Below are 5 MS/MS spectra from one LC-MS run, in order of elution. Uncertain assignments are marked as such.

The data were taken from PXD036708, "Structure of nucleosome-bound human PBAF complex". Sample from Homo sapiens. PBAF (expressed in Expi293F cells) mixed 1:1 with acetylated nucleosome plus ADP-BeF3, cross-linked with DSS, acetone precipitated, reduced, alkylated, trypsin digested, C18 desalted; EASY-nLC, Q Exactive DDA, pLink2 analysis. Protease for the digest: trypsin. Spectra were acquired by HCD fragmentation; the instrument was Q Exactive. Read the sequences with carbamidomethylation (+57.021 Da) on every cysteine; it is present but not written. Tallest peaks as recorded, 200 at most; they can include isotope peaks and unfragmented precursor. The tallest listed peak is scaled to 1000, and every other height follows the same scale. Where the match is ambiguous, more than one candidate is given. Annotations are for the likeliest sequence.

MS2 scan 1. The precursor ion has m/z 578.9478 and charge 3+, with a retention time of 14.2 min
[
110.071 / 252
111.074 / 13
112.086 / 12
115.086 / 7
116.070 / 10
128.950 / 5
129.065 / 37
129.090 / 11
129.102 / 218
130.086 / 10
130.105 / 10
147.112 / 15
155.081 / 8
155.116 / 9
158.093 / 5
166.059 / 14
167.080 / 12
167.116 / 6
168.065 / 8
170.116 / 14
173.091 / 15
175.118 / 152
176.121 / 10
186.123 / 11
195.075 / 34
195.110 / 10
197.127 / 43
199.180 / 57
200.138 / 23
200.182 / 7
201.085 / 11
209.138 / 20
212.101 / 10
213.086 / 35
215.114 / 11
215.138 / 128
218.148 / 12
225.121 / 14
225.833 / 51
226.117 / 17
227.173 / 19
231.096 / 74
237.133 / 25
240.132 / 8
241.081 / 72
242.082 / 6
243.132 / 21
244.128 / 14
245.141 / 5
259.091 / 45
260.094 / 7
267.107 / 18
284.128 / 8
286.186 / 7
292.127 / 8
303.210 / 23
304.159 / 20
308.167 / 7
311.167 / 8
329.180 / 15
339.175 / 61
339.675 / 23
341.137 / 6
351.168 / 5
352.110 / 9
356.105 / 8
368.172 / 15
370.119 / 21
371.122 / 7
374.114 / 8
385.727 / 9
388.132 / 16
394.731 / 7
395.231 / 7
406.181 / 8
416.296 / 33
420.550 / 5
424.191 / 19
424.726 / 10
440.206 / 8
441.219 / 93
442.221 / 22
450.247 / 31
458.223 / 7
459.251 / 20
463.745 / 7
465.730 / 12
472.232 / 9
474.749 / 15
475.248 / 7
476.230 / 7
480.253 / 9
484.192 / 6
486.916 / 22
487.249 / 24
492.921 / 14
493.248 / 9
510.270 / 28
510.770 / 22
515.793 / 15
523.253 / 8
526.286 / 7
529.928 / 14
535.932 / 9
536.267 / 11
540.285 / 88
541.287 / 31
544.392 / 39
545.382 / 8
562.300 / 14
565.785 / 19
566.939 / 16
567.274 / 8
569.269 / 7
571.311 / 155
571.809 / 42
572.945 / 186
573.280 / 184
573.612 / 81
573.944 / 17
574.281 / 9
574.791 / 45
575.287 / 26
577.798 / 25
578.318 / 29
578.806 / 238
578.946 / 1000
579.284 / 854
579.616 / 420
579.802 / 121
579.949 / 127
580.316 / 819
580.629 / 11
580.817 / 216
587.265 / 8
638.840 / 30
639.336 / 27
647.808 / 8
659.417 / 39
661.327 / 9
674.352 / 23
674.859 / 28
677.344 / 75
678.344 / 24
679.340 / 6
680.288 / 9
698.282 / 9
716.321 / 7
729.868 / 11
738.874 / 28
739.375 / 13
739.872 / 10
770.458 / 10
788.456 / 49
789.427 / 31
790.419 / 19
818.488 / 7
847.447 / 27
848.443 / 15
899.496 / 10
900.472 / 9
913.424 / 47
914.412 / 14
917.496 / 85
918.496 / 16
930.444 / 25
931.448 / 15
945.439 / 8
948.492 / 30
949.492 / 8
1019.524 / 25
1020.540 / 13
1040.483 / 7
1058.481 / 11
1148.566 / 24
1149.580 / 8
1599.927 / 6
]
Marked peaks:
175.118	y1 +R
304.159	y2 +E
441.219	y3 +H
540.285	y4 +V
677.344	y5 +H
339.175	y5++
790.419	y6 +L
847.447	y7 +G
948.492	y8 +T
474.749	y8++
1019.524	y9 +A
510.270	y9++
1148.566	y10 +E
574.791	y10++
638.840	y11++ +K
674.352	y12++ +A
738.874	y13++ +E
492.921	y13+++
535.932	y14+++ +E
259.091	b2 +EE
388.132	b3 +E
587.265	b5 +AK
1058.481	b10
647.808	b12++ +HV
158.093	y1-NH3
424.191	y3-NH3
523.253	y4-NH3
565.785	y10-H2O++
729.868	y13-H2O++
241.081	b2-H2O
370.119	b3-H2O
698.282	b6-H2O
1040.483	b10-H2O
231.096	a2
572.945	p-H2O+++
578.946	p+++
155.081	internal AT-H2O
173.091	internal AT
200.138	internal AK
201.085	internal EA
209.138	internal HV-CO
237.133	internal HV
267.107	internal HE
308.167	internal GLH
311.167	internal EAK-H2O
329.180	internal EAK
458.223	internal EEAK
110.071	imm H
112.086	imm R-NH3
111.074	imm H 13C
176.121	y1 13C
242.082	b2-H2O 13C
260.094	b2 13C
339.675	y5++ 13C
371.122	b3-H2O 13C
442.221	y3 13C
475.248	y8++ 13C
510.770	y9++ 13C
536.267	y14+++ 13C
541.287	y4 13C
573.280	p-H2O+++ 13C
573.612	p-H2O+++ 13C2
573.944	p-H2O+++ 13C3
579.284	p+++ 13C
579.616	p+++ 13C2
579.949	p+++ 13C3
674.859	y12++ 13C
678.344	y5 13C
739.375	y13++ 13C
739.872	y13++ 13C2
848.443	y7 13C
949.492	y8 13C
Matches:
1. EEEAKEATGLHVHER (99%)
Chemical formula: C72H115N23O27
Species: Homo sapiens
Measured neutral mass: 1733.822 Da

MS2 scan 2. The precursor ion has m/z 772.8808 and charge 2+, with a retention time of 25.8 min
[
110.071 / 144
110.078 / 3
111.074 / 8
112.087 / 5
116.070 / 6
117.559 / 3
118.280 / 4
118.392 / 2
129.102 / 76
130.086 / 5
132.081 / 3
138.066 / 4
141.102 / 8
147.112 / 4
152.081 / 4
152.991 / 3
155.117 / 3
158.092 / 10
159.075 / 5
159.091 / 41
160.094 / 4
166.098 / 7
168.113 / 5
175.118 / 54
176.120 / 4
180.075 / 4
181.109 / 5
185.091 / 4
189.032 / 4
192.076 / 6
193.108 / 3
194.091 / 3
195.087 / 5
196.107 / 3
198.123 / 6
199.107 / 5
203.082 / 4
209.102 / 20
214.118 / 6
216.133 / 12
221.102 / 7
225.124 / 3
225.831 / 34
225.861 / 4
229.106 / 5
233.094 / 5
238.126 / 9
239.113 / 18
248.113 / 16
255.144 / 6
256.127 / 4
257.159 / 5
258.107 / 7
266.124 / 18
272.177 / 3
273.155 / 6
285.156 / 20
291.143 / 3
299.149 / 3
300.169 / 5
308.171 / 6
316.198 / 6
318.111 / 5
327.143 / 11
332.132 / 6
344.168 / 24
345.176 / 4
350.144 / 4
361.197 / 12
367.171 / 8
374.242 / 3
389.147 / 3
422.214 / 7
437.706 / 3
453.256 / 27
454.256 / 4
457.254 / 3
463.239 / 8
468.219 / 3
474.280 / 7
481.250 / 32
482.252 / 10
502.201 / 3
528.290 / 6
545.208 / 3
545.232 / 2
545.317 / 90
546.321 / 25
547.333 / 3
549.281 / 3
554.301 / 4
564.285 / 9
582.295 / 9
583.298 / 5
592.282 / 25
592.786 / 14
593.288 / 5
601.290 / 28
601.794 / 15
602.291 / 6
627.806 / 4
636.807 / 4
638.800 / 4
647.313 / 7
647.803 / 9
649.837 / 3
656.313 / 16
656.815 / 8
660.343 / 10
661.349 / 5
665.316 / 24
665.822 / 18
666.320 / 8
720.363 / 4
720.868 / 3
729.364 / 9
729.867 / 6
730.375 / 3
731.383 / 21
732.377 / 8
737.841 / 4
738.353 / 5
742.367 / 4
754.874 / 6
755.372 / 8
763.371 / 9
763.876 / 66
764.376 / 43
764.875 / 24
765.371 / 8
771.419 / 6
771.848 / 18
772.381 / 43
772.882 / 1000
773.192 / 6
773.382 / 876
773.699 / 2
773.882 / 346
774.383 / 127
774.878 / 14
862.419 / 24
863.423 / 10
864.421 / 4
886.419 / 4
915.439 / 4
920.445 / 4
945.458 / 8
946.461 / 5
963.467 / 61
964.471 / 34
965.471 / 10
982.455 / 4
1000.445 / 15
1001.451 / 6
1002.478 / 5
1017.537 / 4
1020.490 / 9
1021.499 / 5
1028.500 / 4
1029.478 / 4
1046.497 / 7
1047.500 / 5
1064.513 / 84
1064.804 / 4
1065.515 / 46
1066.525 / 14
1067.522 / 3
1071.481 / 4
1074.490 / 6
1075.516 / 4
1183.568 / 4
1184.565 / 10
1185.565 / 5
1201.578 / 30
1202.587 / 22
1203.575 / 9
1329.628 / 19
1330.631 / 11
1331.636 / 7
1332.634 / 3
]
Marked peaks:
175.118	y1 +R
361.197	y2 +W
474.280	y3 +L
545.317	y4 +A
660.343	y5 +D
731.383	y6 +A
862.419	y7 +M
963.467	y8 +T
1064.513	y9 +T
1201.578	y10 +H
601.290	y10++
636.807	y11++ +A
1329.628	y12 +G
665.316	y12++
729.364	y13++ +K
216.133	b2 +SK
273.155	b3 +G
481.250	b5 +AH
582.295	b6 +T
1000.445	b10
1071.481	b11 +A
1184.565	b12 +L
158.092	y1-NH3
344.168	y2-NH3
457.254	y3-NH3
528.290	y4-NH3
945.458	y8-H2O
1046.497	y9-H2O
1183.568	y10-H2O
592.282	y10-H2O++
627.806	y11-H2O++
656.313	y12-H2O++
720.363	y13-H2O++
198.123	b2-H2O
199.107	b2-NH3
255.144	b3-H2O
256.127	b3-NH3
463.239	b5-H2O
564.285	b6-H2O
453.256	a5
554.301	a6
763.876	p-H2O++
772.882	p++
181.109	internal AH-CO
203.082	internal MA
209.102	internal AH
221.102	internal HT-H2O
233.094	internal TM
239.113	internal HT
257.159	internal KGA
258.107	internal ADA
266.124	internal GAH
272.177	internal LW-CO
300.169	internal LW
318.111	internal MAD
367.171	internal GAHT
389.147	internal MADA
110.071	imm H
112.087	imm R-NH3
159.091	imm W
111.074	imm H 13C
160.094	imm W 13C
176.120	y1 13C
454.256	a5 13C
482.252	b5 13C
546.321	y4 13C
583.298	b6 13C
592.786	y10-H2O++ 13C
593.288	y10-H2O++ 13C2
601.794	y10++ 13C
602.291	y10++ 13C2
656.815	y12-H2O++ 13C
661.349	y5 13C
665.822	y12++ 13C
666.320	y12++ 13C2
720.868	y13-H2O++ 13C
729.867	y13++ 13C
730.375	y13++ 13C2
764.376	p-H2O++ 13C
764.875	p-H2O++ 13C2
765.371	p-H2O++ 13C3
773.382	p++ 13C
773.882	p++ 13C2
774.383	p++ 13C3
863.423	y7 13C
864.421	y7 13C2
946.461	y8-H2O 13C
964.471	y8 13C
965.471	y8 13C2
1001.451	b10 13C
1047.500	y9-H2O 13C
1065.515	y9 13C
1066.525	y9 13C2
1067.522	y9 13C3
1185.565	b12 13C
1202.587	y10 13C
1330.631	y12 13C
1331.636	y12 13C2
1332.634	y12 13C3
Matches:
1. SKGAHTTMADALWR (99%)
Chemical formula: C66H105N21O20S
Species: Homo sapiens
Measured neutral mass: 1543.747 Da

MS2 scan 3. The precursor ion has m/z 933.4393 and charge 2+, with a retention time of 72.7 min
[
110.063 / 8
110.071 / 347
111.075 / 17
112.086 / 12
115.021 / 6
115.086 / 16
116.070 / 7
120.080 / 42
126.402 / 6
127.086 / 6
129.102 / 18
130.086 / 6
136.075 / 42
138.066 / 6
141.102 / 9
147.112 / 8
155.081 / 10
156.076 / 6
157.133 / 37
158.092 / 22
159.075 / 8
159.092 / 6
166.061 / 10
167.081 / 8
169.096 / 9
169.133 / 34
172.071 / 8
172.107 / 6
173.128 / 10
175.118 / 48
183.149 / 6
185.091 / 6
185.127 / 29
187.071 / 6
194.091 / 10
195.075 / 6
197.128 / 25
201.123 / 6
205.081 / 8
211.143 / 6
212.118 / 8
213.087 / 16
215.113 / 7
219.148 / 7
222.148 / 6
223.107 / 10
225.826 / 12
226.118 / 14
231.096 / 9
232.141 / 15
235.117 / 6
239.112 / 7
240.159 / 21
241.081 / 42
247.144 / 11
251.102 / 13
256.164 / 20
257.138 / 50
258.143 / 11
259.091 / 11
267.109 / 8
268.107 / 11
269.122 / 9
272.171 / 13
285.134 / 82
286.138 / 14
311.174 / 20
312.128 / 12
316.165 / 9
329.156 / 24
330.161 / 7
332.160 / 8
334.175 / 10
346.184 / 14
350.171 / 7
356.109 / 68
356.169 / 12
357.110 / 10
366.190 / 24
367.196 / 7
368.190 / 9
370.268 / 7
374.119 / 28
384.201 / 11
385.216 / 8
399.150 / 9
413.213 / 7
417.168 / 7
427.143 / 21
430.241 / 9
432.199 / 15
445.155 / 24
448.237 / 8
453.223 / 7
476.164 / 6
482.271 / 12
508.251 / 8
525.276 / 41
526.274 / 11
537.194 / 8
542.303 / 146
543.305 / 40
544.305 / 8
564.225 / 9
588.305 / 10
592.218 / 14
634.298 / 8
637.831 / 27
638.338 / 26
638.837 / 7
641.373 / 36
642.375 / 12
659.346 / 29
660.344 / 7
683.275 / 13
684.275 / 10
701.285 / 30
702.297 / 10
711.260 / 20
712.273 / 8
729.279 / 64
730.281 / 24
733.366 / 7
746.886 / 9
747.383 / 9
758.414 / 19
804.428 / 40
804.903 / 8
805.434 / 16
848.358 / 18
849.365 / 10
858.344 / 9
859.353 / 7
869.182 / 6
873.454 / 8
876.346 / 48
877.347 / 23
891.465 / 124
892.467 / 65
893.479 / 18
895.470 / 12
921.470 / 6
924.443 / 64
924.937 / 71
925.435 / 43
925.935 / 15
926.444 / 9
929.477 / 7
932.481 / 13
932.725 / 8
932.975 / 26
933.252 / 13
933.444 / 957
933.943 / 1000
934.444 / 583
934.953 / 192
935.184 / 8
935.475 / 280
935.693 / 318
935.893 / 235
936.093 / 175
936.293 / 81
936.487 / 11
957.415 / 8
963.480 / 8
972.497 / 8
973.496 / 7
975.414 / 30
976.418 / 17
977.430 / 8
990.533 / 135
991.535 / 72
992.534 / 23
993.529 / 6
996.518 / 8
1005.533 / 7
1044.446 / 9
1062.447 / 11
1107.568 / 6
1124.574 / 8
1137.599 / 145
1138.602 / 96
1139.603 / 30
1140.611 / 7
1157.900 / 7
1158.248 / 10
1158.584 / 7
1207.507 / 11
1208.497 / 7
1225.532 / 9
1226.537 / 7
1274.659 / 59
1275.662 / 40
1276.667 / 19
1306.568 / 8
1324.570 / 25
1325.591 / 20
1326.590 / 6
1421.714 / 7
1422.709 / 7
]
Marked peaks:
175.118	y1 +R
232.141	y2 +G
346.184	y3 +N
542.303	y5 +PV
641.373	y6 +V
804.428	y7 +Y
891.465	y8 +S
990.533	y9 +V
1137.599	y10 +F
1274.659	y11 +H
637.831	y11++
1421.714	y12 +F
746.886	y13++ +A
259.091	b2 +EE
374.119	b3 +D
445.155	b4 +A
592.218	b5 +F
729.279	b6 +H
876.346	b7 +F
975.414	b8 +V
1062.447	b9 +S
1324.570	b11 +YV
158.092	y1-NH3
215.113	y2-NH3
329.156	y3-NH3
525.276	y5-NH3
873.454	y8-H2O
241.081	b2-H2O
356.109	b3-H2O
427.143	b4-H2O
711.260	b6-H2O
858.344	b7-H2O
957.415	b8-H2O
1044.446	b9-H2O
1207.507	b10-H2O
1306.568	b11-H2O
231.096	a2
564.225	a5
701.285	a6
848.358	a7
924.443	p-H2O++
933.444	p++
159.075	internal DA-CO
169.133	internal VP-CO
172.071	internal NG
187.071	internal DA
197.128	internal VP
219.148	internal FV-CO
223.107	internal SY-CO
247.144	internal FV
251.102	internal SY
257.138	internal FH-CO
285.134	internal FH
316.165	internal FVS-H2O
332.160	internal VSY-H2O
334.175	internal FVS
350.171	internal VSY
356.169	internal AFH
368.190	internal PVNG
384.201	internal HFV
432.199	internal FHF
110.071	imm H
112.086	imm R-NH3
120.080	imm F
136.075	imm Y
111.075	imm H 13C
258.143	internal FH-CO 13C
286.138	internal FH 13C
330.161	y3-NH3 13C
357.110	b3-H2O 13C
543.305	y5 13C
544.305	y5 13C2
638.338	y11++ 13C
638.837	y11++ 13C2
642.375	y6 13C
730.281	b6 13C
747.383	y13++ 13C
805.434	y7 13C
849.365	a7 13C
859.353	b7-H2O 13C
877.347	b7 13C
892.467	y8 13C
924.937	p-H2O++ 13C
925.435	p-H2O++ 13C2
925.935	p-H2O++ 13C3
933.943	p++ 13C
934.444	p++ 13C2
934.953	p++ 13C3
976.418	b8 13C
977.430	b8 13C2
991.535	y9 13C
992.534	y9 13C2
993.529	y9 13C3
1138.602	y10 13C
1139.603	y10 13C2
1140.611	y10 13C3
1275.662	y11 13C
1276.667	y11 13C2
1422.709	y12 13C
Matches:
1. EEDAFHFVSYVPVNGR (99%)
Chemical formula: C85H120N22O26
Species: Homo sapiens
Measured neutral mass: 1864.864 Da

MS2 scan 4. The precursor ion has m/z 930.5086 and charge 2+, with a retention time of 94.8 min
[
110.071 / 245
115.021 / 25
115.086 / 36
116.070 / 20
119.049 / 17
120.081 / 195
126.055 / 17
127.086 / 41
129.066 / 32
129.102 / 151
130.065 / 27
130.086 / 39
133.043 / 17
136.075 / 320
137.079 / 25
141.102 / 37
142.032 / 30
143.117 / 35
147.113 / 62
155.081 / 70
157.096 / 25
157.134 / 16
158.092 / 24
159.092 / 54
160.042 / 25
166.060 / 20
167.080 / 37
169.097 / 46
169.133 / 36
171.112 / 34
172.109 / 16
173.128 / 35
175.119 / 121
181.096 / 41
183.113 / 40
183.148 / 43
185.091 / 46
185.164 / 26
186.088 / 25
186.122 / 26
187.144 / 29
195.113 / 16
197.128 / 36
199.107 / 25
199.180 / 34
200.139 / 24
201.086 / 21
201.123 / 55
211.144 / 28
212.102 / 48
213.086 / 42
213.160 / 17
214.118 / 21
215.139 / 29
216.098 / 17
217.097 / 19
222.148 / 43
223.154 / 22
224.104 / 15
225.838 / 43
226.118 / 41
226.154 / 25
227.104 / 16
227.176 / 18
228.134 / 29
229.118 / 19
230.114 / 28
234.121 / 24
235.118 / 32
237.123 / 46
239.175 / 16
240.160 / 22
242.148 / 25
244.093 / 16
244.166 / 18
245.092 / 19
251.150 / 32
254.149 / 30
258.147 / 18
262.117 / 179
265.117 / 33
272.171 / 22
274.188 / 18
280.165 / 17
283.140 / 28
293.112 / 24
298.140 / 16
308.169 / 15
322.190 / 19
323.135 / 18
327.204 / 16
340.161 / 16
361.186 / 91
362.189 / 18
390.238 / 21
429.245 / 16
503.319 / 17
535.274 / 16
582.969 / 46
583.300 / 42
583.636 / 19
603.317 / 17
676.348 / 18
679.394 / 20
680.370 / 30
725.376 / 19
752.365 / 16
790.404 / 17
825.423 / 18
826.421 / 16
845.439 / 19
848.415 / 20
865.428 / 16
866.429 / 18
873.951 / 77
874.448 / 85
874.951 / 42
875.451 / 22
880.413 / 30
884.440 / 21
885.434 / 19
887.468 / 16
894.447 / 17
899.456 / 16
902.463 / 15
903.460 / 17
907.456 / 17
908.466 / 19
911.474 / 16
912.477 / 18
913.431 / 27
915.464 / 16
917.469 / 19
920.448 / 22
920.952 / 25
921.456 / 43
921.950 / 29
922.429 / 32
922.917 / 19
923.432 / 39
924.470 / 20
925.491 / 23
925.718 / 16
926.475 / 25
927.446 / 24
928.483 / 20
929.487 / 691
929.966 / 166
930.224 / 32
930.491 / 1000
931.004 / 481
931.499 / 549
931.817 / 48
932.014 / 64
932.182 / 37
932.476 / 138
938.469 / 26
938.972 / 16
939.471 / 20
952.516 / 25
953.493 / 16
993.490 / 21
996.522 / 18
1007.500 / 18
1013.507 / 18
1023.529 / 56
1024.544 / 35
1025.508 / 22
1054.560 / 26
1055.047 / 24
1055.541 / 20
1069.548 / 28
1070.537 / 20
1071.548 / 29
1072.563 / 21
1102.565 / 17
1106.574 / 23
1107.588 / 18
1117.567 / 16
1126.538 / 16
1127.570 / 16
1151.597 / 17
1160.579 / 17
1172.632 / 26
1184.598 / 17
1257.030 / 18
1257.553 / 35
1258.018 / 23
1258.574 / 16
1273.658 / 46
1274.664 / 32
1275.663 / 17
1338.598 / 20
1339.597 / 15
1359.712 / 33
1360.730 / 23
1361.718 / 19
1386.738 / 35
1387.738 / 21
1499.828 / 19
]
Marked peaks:
147.113	y1 +K
390.238	y3 +KD
503.319	y4 +I
1071.548	y8
1172.632	y9 +T
1273.658	y10 +T
1386.738	y11 +L
1499.828	y12 +L
262.117	b2 +FN
361.186	b3 +V
952.516	b8
129.102	y1-H2O
130.086	y1-NH3
1054.560	y8-NH3
245.092	b2-NH3
234.121	a2
327.204	internal NVL
120.081	imm F
136.075	imm Y
137.079	imm Y 13C
362.189	b3 13C
1274.664	y10 13C
1275.663	y10 13C2
1387.738	y11 13C
Matches:
1. FNVLLTTYEYIIKDK (99%)
Chemical formula: C89H138N18O25
Measured neutral mass: 1859.003 Da

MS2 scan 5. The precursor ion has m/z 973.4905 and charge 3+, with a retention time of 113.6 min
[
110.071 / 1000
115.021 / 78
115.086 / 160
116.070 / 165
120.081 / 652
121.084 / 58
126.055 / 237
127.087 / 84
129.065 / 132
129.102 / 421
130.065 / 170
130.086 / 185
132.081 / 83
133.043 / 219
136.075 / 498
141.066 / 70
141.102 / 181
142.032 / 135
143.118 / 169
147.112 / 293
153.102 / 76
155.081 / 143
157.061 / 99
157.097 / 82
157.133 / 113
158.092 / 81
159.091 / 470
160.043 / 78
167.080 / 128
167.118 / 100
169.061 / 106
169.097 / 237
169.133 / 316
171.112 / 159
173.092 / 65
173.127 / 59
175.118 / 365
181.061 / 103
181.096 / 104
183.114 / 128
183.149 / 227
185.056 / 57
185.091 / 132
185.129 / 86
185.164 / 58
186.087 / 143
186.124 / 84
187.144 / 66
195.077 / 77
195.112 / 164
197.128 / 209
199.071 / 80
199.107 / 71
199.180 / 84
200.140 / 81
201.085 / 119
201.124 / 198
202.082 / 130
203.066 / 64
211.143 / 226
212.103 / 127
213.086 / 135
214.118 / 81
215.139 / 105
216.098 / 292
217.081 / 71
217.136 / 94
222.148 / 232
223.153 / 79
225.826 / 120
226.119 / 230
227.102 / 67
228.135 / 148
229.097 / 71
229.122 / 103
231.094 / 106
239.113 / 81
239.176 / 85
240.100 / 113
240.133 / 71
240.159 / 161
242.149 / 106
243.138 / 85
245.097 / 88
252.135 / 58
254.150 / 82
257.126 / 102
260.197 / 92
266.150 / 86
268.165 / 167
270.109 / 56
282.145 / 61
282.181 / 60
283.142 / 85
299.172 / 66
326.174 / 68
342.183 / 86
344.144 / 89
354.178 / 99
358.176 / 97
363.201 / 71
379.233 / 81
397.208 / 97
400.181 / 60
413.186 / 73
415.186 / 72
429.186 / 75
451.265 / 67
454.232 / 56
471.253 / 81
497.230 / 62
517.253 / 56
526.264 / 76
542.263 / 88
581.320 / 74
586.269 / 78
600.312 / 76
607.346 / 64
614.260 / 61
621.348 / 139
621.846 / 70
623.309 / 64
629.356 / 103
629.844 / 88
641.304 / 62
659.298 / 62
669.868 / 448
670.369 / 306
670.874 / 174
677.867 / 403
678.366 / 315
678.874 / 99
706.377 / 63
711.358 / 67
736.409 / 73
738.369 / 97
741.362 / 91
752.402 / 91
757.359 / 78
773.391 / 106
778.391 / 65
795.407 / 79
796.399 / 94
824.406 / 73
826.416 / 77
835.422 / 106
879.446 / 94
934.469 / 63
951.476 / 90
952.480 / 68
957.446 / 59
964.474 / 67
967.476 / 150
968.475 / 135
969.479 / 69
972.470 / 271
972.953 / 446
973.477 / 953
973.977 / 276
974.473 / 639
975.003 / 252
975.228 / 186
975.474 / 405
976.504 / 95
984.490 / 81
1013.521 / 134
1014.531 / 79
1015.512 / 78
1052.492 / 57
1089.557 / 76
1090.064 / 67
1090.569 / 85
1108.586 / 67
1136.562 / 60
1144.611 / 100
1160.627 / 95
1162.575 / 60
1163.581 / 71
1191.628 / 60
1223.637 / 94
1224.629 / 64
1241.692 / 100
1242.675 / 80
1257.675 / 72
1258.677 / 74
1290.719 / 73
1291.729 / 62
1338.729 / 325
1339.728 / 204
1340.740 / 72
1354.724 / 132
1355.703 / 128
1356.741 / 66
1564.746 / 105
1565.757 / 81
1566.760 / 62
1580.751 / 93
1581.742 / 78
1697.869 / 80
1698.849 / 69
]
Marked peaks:
147.112	y1 +K
260.197	y2 +L
187.144	y3++ +L
778.391	y6 +EEM(+15.99)
879.446	y7 +T
1160.627	y10 +PAL
1257.675	y11 +P
1354.724	y12 +P
677.867	y12++
984.490	y18++
1089.557	y20++ +PL
216.098	b2 +SQ
400.181	b4 +PS
497.230	b5 +P
741.362	b7 +ML
1564.746	b15
129.102	y1-H2O
130.086	y1-NH3
199.071	b2-NH3
934.469	b9-NH3
133.043	imm C(cam)
678.366	y12++ 13C
678.874	y12++ 13C2
1090.064	y20++ 13C
1090.569	y20++ 13C2
1258.677	y11 13C
1565.757	b15 13C
1566.760	b15 13C2
Matches:
1. SQPSPMLPLPVAEGCPPPALTEEM(+15.99)LLK (75%)
2. SQPSPM(+15.99)LPLPVAEGCPPPALTEEMLLK (15%)
Species: Homo sapiens
Measured neutral mass: 2917.450 Da